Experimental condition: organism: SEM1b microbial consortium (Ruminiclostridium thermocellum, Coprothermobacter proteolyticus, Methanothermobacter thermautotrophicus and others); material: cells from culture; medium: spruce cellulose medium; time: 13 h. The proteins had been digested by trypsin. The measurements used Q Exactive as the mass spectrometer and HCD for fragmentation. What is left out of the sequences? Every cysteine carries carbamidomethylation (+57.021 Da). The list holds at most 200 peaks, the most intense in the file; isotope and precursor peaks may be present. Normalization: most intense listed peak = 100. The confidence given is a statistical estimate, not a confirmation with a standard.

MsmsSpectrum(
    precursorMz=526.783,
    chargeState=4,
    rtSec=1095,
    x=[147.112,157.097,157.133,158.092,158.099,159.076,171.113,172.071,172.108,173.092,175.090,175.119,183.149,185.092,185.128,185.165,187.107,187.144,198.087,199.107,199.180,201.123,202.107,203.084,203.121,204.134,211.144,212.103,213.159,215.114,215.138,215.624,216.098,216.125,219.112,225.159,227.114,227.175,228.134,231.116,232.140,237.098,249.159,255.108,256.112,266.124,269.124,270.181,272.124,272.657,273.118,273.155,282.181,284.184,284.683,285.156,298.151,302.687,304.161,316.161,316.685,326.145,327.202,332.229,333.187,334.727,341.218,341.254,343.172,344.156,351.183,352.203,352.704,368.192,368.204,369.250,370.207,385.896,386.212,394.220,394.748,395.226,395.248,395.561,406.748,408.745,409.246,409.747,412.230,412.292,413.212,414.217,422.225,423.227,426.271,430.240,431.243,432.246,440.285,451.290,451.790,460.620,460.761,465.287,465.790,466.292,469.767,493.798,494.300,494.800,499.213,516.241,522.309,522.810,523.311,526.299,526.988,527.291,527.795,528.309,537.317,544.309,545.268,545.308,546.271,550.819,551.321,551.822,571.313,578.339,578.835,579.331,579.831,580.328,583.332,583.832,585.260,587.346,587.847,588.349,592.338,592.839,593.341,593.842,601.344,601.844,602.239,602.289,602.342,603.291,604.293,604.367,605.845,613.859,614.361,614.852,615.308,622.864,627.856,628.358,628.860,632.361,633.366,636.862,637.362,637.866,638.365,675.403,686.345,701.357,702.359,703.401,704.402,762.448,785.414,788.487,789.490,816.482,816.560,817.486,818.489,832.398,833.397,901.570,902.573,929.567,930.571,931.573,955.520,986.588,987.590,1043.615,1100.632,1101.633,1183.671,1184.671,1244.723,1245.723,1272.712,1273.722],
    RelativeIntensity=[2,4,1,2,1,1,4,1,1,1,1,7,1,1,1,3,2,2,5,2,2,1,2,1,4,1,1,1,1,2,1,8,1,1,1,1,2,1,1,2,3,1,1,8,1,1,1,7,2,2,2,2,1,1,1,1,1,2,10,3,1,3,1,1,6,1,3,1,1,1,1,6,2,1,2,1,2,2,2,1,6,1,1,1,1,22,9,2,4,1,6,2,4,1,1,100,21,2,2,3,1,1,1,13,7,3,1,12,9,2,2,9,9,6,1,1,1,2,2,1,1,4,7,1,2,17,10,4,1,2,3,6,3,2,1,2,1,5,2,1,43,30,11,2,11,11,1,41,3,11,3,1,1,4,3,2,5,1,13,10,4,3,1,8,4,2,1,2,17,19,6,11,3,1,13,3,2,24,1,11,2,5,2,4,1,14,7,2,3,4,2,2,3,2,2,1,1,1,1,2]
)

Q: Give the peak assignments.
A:
y1 175.119
y2 232.140
y3 333.187
y4 430.240
y4++ 215.624
y5 545.268
y6 602.289
y7 701.357
y7++ 351.183
y8 832.398
b3 266.124
b4 422.225
b6 632.361
b6++ 316.685
b7 703.401
b7++ 352.203
b8 816.482
b8++ 408.745
b9 929.567
b9++ 465.287
b10 986.588
b10++ 493.798
b11 1043.615
b11++ 522.309
b12 1100.632
b12++ 550.819
b13++ 601.344
b14 1272.712
b14++ 636.862
y1-NH3 158.092
y2-NH3 215.114
y3-NH3 316.161
y4-H2O 412.230
y4-NH3 413.212
y6-NH3 585.260
b13-H2O 1183.671
b13-H2O++ 592.338
b14-H2O++ 627.856
a6 604.367
a7 675.403
a8 788.487
a9 901.570
a14 1244.723
internal-VG 157.097
internal-IA-CO 157.133
internal-GT 159.076
internal-IG 171.113
internal-GGG 172.071
internal-TA 173.092
internal-AM-CO 175.090
internal-PI-CO 183.149
internal-IA 185.128
internal-GGT-H2O 198.087
internal-PT 199.107
internal-LI-CO 199.180
internal-AM 203.084
internal-MV-CO 203.121
internal-PI 211.144
internal-GGT 216.098
internal-LI 227.175
internal-IGG 228.134
internal-MV 231.116
internal-VGD 272.124
internal-GGGT 273.118
internal-PIA 282.181
internal-IGGG 285.156
internal-LIGG 341.218
internal-VG M+1 158.099
y4++ M+1 216.125
b7++ M+1 352.704
b8++ M+1 409.246
b8++ M+2 409.747
y4-NH3 M+1 414.217
b4 M+1 423.227
y4 M+1 431.243
y4 M+2 432.246
b9++ M+1 465.790
b9++ M+2 466.292
b10++ M+1 494.300
b10++ M+2 494.800
b11++ M+1 522.810
b11++ M+2 523.311
y5 M+1 546.271
b12++ M+1 551.321
b12++ M+2 551.822
b13-H2O++ M+1 592.839
b13-H2O++ M+2 593.341
b13-H2O++ M+3 593.842
b13++ M+1 601.844
b13++ M+2 602.342
y6 M+1 603.291
y6 M+2 604.293
b14-H2O++ M+1 628.358
b14-H2O++ M+2 628.860
b6 M+1 633.366
b14++ M+1 637.362
b14++ M+2 637.866
b14++ M+3 638.365
y7 M+1 702.359
b7 M+1 704.402
a8 M+1 789.490
b8 M+1 817.486
b8 M+2 818.489
y8 M+1 833.397
a9 M+1 902.573
b9 M+1 930.571
b9 M+2 931.573
b10 M+1 987.590
b12 M+1 1101.633
b13-H2O M+1 1184.671
a14 M+1 1245.723
b14 M+1 1273.722

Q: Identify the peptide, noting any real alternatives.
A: AGHRPIALIGGGTAMVGDPTGR
Assignment confidence: 99%
Alternative assignments: none in contention

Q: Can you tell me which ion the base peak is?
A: The m/z 430.240 peak is y4, meaning the last 4 residues (PTGR), charge 1+.